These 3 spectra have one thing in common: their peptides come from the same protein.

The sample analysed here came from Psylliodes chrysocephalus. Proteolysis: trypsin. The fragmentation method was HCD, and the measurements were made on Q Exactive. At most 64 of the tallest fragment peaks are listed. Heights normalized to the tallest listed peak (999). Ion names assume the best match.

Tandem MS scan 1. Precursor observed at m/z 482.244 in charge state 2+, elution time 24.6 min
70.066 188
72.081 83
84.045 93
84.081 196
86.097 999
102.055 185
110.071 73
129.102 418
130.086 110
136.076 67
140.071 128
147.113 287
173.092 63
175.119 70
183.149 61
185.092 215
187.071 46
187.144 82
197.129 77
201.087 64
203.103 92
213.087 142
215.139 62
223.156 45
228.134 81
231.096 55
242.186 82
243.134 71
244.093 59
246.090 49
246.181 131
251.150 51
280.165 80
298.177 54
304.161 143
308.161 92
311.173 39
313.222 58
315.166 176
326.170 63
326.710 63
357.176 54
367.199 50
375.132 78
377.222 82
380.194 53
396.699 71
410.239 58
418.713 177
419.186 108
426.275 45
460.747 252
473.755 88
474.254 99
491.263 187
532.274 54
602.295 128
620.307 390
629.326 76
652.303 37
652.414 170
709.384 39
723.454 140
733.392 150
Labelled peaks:
86.097	immonium L/I
129.102	y(1)-18
620.307	y(5)
147.113	y(1)
84.081	immonium K-17
491.263	y(4)
102.055	a(1)
733.392	y(6)
213.087	b(2)-18
246.181	y(2)
602.295	y(5)-18
130.086	y(1)-17
84.045	immonium E-18
203.103	a(2)
72.081	immonium V
377.222	y(3)
187.144	int TI-28
375.132	int ENM
197.129	int TI-18
243.134	int IE
326.170	b(3)-18
215.139	int TI
244.093	int EN
231.096	b(2)
357.176	int IEN
367.199	y(6)^2+
246.090	int NM
Suggested sequence: ETIENMVK
Est. probability: 99%

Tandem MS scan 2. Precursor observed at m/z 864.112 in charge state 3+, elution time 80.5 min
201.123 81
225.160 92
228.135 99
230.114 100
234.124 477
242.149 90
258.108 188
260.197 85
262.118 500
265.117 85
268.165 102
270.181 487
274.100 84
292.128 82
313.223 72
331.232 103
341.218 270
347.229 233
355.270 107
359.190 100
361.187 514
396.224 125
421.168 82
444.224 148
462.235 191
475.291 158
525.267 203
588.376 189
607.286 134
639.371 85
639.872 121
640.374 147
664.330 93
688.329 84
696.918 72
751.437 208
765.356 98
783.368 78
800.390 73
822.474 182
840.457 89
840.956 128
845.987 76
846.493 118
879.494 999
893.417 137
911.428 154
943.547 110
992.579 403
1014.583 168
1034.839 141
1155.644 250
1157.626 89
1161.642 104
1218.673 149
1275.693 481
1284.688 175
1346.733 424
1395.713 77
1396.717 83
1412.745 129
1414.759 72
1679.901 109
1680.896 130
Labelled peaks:
879.494	y(8)
361.187	b(3)
262.118	b(2)
234.124	a(2)
992.579	y(9)
1155.644	y(10)
347.229	y(3)
751.437	y(6)
525.267	int PAVQE
462.235	b(4)
588.376	y(5)
258.108	int QE
822.474	y(7)
1284.688	y(11)
475.291	y(4)
911.428	b(8)
444.224	b(4)-18
893.417	b(8)-18
607.286	b(5)-18
1680.896	y(15) iso1
1412.745	y(12)
840.956	y(15)^2+ iso1
396.224	int QPAV
1679.901	y(15)
268.165	int PAV
230.114	int TQ
228.135	int VQ
765.356	b(7)-18
242.149	int LQ
840.457	y(15)^2+
260.197	y(2)
265.117	int TY
688.329	int PAVQEY
1396.717	y(12)-17 iso1
292.128	int GAY
201.123	int VT
783.368	b(7)
1395.713	y(12)-17
Suggested sequence: NFVTYGTQPAVQEYLGAYLQSLK
Est. probability: 99%
Probably mixed in: IGVIAGGFADAEALIALK (2+), giving b(3) 270.181, y(3) 331.232, y(9) 943.547, y(10) 1014.583, y(12) 1218.673, y(13) 1275.693, y(14) 1346.733

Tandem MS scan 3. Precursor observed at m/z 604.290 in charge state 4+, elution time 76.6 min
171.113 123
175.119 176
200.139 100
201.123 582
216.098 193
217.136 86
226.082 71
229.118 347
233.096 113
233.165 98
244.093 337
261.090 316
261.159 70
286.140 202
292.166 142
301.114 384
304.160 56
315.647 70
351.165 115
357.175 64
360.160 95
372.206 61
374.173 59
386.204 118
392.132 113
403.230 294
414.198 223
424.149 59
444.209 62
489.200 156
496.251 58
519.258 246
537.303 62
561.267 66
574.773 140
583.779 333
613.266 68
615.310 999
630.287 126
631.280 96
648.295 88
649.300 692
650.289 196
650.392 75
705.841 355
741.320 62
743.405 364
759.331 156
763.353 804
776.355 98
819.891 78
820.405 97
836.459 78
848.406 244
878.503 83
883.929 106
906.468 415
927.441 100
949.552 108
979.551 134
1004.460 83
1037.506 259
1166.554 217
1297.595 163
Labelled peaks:
615.310	y(5)
763.353	y(12)^2+
649.300	y(10)^2+
201.123	int LD-28
906.468	y(7)
301.114	b(3)
743.405	y(6)
705.841	y(11)^2+
229.118	int LD
244.093	b(2)
583.779	y(9)^2+
261.090	int ME
403.230	y(3)
1037.506	y(8)
519.258	y(8)^2+
848.406	y(14)^2+
414.198	b(4)
1166.554	y(9)
286.140	int GLD
216.098	a(2)
175.119	y(1)
1297.595	y(10)
489.200	int DIME
759.331	b(8)-17
292.166	int YK
574.773	y(9)-18^2+
630.287	b(6)-18
171.113	int GI
386.204	y(3)-17
392.132	int MEM
233.096	int ME-28
883.929	y(15)^2+
927.441	y(16)^2+
776.355	b(8)
233.165	int IF-28
360.160	int DIM
648.295	b(6)
1004.460	b(10)
819.891	y(13)^2+
226.082	b(2)-18
261.159	int IF
561.267	b(5)
357.175	int AGLD
372.206	y(6)^2+
374.173	int IME
304.160	y(2)
Suggested sequence: NEGIFSAGLDIMEMYKPDVER
Est. probability: 99%

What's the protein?
Enoyl-CoA delta isomerase 1, mitochondrial (PSYICH_LOCUS3937, A0A9P0CJ71).

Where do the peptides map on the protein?
NEGIFSAGLDIMEMYKPDVER (78-98), ETIENMVK (238-245), NFVTYGTQPAVQEYLGAYLQSLK (253-275).

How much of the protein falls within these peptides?
Coverage: 52 of 280 residues, 19%.